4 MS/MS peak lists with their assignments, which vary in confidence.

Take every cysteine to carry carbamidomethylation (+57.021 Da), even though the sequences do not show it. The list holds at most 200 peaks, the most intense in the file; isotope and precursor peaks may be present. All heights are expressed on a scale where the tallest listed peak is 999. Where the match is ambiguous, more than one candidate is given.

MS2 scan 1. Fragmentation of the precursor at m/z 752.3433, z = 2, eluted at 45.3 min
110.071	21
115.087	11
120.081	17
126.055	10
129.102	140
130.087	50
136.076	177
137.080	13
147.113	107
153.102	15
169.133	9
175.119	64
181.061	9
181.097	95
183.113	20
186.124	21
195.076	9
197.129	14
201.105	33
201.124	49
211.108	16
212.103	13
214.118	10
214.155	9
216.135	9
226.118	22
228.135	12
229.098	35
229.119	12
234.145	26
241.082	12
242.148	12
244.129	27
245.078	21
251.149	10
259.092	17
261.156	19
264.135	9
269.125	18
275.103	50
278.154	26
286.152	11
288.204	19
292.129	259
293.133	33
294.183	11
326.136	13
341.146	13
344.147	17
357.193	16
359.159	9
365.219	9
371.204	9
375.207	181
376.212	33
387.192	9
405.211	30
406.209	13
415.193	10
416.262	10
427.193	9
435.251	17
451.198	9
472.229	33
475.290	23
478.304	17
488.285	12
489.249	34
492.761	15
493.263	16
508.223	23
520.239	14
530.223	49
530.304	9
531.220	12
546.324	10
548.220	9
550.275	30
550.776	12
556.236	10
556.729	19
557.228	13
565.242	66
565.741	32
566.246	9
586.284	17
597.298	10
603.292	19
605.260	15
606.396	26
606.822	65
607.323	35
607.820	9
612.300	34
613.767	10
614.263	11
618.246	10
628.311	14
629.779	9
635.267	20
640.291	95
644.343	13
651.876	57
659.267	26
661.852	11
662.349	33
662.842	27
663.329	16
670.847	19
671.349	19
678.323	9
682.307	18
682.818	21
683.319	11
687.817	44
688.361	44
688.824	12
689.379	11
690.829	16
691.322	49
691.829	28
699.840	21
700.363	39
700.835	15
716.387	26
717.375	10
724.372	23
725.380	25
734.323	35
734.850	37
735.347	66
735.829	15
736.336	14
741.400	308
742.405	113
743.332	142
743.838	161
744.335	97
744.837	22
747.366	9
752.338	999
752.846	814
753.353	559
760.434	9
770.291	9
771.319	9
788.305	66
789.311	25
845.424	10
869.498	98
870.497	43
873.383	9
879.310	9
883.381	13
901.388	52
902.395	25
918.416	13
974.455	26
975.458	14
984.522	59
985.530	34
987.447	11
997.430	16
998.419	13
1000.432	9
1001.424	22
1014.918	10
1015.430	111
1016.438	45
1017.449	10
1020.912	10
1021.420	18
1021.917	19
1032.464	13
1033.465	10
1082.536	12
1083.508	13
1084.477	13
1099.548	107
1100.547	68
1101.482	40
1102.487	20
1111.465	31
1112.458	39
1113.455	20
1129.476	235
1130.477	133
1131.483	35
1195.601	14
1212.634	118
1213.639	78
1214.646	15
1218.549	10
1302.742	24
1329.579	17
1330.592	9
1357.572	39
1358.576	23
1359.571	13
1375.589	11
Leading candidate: EREDEELNNPMK
Confidence in the match: 99%
Other contenders: nothing close
Bond coverage: 11 of 11
Protein's organism: Homo sapiens
Precursor neutral mass: 1502.672 Da
Peak annotations: 129.102: y1-H2O, 130.087: y1-NH3, 147.113: y1, 269.125: b2-NH3, 278.154: y2, 286.152: b2, 357.193: y3-H2O, 375.207: y3, 376.212: y3 iso1, 415.193: b3, 451.198: b7++, 472.229: y4-NH3, 489.249: y4, 508.223: b8++, 530.223: b4, 556.236: b9-H2O++, 556.729: b9-NH3++, 557.228: b9-NH3++ iso1, 565.242: b9++, 565.741: b9++ iso1, 566.246: b9++ iso2, 603.292: y5, 605.260: b10-NH3++, 613.767: b10++, 614.263: b10++ iso1, 659.267: b5, 687.817: y11++, 743.332: prec-H2O++, 743.838: prec-NH3++, 744.335: prec-NH3++ iso1, 744.837: prec-NH3++ iso2, 752.338: prec++, 752.846: prec++ iso1, 753.353: prec++ iso2, 770.291: b6-H2O, 788.305: b6, 789.311: b6 iso1, 845.424: y7, 883.381: b7-H2O, 901.388: b7, 902.395: b7 iso1, 974.455: y8, 975.458: y8 iso1, 997.430: b8-H2O, 998.419: b8-NH3, 1015.430: b8, 1016.438: b8 iso1, 1017.449: b8 iso2, 1101.482: a9, 1102.487: a9 iso1, 1111.465: b9-H2O, 1112.458: b9-NH3, 1113.455: b9-NH3 iso1, 1129.476: b9, 1130.477: b9 iso1, 1131.483: b9 iso2, 1329.579: a11, 1330.592: a11 iso1, 1357.572: b11, 1358.576: b11 iso1, 1359.571: b11 iso2

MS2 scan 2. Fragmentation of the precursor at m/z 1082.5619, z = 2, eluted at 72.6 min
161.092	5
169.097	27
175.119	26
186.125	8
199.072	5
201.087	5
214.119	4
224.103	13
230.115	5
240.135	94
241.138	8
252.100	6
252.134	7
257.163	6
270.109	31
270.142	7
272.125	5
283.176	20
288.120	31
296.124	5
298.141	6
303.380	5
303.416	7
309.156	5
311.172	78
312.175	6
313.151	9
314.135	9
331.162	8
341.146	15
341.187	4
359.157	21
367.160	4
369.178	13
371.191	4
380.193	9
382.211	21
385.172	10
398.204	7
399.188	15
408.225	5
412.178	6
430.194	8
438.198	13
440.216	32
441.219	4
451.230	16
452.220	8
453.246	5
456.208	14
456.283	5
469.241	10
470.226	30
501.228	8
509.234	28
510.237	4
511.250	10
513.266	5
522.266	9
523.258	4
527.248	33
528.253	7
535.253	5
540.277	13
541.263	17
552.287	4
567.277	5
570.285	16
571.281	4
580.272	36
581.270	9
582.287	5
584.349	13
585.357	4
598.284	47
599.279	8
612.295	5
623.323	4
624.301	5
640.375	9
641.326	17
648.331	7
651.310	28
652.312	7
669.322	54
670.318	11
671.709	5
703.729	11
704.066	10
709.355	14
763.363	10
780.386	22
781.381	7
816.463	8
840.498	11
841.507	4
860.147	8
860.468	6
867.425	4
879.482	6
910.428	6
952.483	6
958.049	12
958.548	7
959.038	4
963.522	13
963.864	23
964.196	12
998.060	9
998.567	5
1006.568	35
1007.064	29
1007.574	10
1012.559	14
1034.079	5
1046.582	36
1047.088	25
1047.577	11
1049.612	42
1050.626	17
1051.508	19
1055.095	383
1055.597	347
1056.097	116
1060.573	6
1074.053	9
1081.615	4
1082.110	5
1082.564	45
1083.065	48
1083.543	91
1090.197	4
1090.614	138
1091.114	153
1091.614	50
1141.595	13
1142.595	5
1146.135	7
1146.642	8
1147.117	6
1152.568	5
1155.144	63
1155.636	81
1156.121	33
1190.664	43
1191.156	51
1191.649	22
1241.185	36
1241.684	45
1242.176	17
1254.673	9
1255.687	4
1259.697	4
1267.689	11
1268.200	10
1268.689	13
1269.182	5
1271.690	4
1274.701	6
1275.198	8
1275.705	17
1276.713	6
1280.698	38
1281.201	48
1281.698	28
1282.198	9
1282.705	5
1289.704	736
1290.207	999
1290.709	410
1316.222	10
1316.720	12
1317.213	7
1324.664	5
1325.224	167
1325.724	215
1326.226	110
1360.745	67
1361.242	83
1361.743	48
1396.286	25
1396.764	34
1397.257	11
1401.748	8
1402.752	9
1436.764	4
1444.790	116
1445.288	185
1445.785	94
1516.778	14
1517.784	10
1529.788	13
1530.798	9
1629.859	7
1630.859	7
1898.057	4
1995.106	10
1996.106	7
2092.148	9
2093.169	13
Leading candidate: GFSDKLDFLEGDQKPLAQR
Confidence in the match: 90%
Other contenders: nothing close
Bond coverage: 10 of 18
Protein's organism: Homo sapiens
Precursor neutral mass: 2163.109 Da
Peak annotations: 175.119: y1, 535.253: b5, 584.349: y5, 585.357: y5 iso1, 648.331: b6, 763.363: b7, 840.498: y7, 841.507: y7 iso1, 879.482: y15++, 910.428: b8, 1012.559: y9, 1074.053: prec-NH3++, 1141.595: y10, 1142.595: y10 iso1, 1152.568: b10, 1254.673: y11, 1401.748: y12, 1402.752: y12 iso1, 1516.778: y13, 1517.784: y13 iso1, 1629.859: y14, 1630.859: y14 iso1

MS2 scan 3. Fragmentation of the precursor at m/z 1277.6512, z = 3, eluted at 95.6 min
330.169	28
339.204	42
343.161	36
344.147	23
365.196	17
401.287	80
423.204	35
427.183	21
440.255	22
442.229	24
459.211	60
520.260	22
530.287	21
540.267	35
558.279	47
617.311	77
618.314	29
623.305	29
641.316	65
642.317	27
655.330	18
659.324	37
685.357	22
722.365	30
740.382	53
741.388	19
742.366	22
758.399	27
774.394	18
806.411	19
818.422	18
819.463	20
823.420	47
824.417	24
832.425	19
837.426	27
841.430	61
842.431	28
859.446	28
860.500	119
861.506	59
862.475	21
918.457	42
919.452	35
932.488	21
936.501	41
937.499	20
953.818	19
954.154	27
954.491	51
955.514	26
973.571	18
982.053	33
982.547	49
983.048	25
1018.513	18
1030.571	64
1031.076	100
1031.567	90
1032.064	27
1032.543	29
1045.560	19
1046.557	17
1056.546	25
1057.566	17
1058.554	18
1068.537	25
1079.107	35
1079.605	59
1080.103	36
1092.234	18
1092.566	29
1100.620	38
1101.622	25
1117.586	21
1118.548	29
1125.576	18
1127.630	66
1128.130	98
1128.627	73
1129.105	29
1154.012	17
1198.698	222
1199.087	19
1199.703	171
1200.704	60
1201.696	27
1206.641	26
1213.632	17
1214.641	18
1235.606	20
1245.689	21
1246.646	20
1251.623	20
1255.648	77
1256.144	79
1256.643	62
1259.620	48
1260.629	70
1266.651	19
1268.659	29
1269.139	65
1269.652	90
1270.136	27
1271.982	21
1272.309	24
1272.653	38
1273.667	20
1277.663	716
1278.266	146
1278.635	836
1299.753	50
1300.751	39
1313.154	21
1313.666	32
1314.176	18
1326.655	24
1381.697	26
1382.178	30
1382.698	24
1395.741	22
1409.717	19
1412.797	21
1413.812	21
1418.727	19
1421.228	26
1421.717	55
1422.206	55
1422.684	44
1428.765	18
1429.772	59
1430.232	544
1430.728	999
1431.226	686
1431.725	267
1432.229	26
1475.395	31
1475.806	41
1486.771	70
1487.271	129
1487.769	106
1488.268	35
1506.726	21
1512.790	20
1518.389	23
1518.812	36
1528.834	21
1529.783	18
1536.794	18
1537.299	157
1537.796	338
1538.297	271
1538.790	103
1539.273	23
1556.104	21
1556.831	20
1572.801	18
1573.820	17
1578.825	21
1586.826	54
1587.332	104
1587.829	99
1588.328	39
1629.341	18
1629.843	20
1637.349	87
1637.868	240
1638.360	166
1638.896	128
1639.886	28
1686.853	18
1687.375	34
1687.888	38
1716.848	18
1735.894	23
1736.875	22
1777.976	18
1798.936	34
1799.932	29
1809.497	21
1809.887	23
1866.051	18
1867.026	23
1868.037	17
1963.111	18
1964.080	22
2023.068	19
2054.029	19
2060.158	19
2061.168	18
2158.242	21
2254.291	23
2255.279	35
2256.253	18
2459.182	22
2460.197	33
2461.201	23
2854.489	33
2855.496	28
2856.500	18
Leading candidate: TLDEVTVTIPHDIYVFGTQENSVGDREWLDLLR
Confidence in the match: 90%
Other contenders: nothing close
Bond coverage: 15 of 32
Protein's organism: Homo sapiens
Precursor neutral mass: 3829.932 Da
Peak annotations: 330.169: b3, 344.147: int(DEV), 401.287: y3, 459.211: b4, 530.287: a5, 540.267: b5-H2O, 558.279: b5, 641.316: b6-H2O, 642.317: b6-H2O iso1, 659.324: b6, 740.382: b7-H2O, 741.388: b7-H2O iso1, 758.399: b7, 841.430: b8-H2O, 842.431: b8-H2O iso1, 859.446: b8, 1056.546: b19-H2O++, 1100.620: y8, 1101.622: y8 iso1, 1117.586: y19++, 1199.087: y20++, 1206.641: b11, 1246.646: y21-H2O++, 1255.648: y21++, 1256.144: y21++ iso1, 1256.643: y21++ iso2, 1271.982: prec-NH3+++, 1272.309: prec-NH3+++ iso1, 1272.653: prec-NH3+++ iso2, 1277.663: prec+++, 1313.154: y22++, 1313.666: y22++ iso1, 1314.176: y22++ iso2, 1381.697: y23++, 1421.228: y24-H2O++, 1421.717: y24-NH3++, 1430.232: y24++, 1430.728: y24++ iso1, 1431.226: y24++ iso2, 1431.725: y24++ iso3, 1486.771: y25++, 1487.271: y25++ iso1, 1487.769: y25++ iso2, 1488.268: y25++ iso3, 1537.299: y26++, 1537.796: y26++ iso1, 1538.297: y26++ iso2, 1538.790: y26++ iso3, 1572.801: y13, 1586.826: y27++, 1587.332: y27++ iso1, 1587.829: y27++ iso2, 1588.328: y27++ iso3, 1637.349: y28++, 1686.853: y29++

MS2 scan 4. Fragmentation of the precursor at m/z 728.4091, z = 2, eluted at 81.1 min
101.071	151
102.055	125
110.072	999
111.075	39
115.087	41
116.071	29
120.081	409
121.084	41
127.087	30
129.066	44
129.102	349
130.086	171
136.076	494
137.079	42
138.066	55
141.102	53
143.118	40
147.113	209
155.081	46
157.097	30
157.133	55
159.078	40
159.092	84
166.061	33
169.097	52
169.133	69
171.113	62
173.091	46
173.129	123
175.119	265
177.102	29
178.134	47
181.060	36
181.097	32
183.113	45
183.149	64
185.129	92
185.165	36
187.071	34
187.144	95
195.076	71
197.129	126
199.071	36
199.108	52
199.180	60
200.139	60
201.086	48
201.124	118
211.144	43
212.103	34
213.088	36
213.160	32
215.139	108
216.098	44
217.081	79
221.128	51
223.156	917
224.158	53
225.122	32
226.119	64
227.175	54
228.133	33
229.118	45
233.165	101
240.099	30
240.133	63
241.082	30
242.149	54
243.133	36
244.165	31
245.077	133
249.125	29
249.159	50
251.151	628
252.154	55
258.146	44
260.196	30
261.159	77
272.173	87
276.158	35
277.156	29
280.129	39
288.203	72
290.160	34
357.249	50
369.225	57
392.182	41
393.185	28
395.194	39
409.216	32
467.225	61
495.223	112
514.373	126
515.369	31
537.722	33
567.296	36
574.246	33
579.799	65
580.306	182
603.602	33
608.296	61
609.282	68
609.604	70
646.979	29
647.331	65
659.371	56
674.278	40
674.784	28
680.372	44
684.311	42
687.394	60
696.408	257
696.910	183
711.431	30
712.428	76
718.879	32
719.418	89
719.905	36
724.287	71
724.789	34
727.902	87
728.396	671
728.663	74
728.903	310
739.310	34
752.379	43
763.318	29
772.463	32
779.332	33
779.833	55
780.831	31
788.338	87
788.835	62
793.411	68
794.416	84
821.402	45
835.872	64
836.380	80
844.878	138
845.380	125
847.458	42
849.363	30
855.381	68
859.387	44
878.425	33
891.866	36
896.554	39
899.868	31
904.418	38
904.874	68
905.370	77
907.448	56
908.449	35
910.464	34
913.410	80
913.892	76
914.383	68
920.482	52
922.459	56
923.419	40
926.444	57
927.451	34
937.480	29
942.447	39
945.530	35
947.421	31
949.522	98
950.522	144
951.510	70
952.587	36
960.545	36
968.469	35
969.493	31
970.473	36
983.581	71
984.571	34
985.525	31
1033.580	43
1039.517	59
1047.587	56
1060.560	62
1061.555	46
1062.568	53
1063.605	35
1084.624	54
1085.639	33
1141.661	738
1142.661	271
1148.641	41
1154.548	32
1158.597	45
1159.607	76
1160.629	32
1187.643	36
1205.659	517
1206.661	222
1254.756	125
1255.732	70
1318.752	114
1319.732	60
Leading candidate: HIGTSALM(+15.99)DLLLR
Confidence in the match: 50%
Other contenders: HIGTSAIM(+15.99)DLLLR (confidence 50%)
I/L variants: identical fragment masses.
Precursor neutral mass: 1454.804 Da
Peak annotations for the leading candidate: 110.072: Imm-H, 111.075: Imm-H iso1, 175.119: y1, 223.156: a2, 224.158: a2 iso1, 251.151: b2, 252.154: b2 iso1, 288.203: y2, 290.160: b3-H2O, 409.216: b4, 514.373: y4, 567.296: b6, 680.372: b7, 696.408: prec-CH4SO++, 696.910: prec-CH4SO++ iso1, 896.554: y8-CH4SO, 942.447: b9, 960.545: y8, 1047.587: y9, 1141.661: y11-CH4SO, 1142.661: y11-CH4SO iso1, 1148.641: y10, 1187.643: y11-H2O, 1205.659: y11, 1206.661: y11 iso1, 1318.752: y12

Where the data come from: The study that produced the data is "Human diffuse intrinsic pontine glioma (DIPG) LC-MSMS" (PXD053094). Sample: Homo sapiens. Recorded for this sample: material: anti-Flag immunoprecipitate from whole-cell lysate; extract: Flag affinity pull-down, SDS-PAGE gel bands. enzyme=trypsin. Mass spectrometer Q Exactive HF, fragmentation HCD.